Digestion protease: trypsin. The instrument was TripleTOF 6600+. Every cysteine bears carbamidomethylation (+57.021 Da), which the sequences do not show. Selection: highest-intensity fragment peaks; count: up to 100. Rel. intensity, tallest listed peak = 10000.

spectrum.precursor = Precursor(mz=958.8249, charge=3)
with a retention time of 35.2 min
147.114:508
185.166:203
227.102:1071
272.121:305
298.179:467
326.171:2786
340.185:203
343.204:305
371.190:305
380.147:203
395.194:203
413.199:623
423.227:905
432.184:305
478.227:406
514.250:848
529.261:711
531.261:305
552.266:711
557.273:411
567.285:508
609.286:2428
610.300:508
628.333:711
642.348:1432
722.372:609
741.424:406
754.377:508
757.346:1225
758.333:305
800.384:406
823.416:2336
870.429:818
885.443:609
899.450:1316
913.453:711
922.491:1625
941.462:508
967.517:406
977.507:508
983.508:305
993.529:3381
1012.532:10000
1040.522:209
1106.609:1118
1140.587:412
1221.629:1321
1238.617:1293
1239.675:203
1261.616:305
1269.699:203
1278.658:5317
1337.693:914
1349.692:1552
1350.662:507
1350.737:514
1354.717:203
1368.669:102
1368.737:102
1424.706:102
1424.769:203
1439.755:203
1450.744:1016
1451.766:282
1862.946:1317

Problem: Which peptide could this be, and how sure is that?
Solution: VGDVKEGDVIPEVSTAGDIAVTLGEFEK
Probability correct: 99%

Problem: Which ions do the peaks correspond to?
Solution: 1012.532: b10, 1278.658: y12, 993.529: y9, 326.171: internal PEV, 609.286: y5, 823.416: y7, 922.491: y8, 1349.692: y13, 1221.629: y11, 1862.946: y18, 899.450: b9, 1238.617: b12, 1106.609: y10, 227.102: internal PE, 1450.744: y14, 1337.693: b13, 423.227: y3, 514.250: internal PEVST, 552.266: y4, 628.333: b6, 722.372: y6, 754.377: b15-H2O^2, 941.462: b19^2, 147.114: y1, 1350.662: y26-H2O^2, 800.384: b8, 272.121: b3, 371.190: b4, 1261.616: y12-NH3, 340.185: internal IPE, 1424.706: b14

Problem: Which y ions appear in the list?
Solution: y1, y3, y4, y5, y6, y7, y8, y9, y10, y11, y12, y13, y14 and y18.

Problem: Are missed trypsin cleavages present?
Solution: The peptide has 1, after K5.

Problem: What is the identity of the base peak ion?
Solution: m/z 1012.532 represents b10, namely the first 10 residues (VGDVKEGDVI), charge 1+.

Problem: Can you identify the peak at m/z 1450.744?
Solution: The peak at m/z 1450.744 belongs to y14, i.e. the last 14 residues (TAGDIAVTLGEFEK), charge 1+.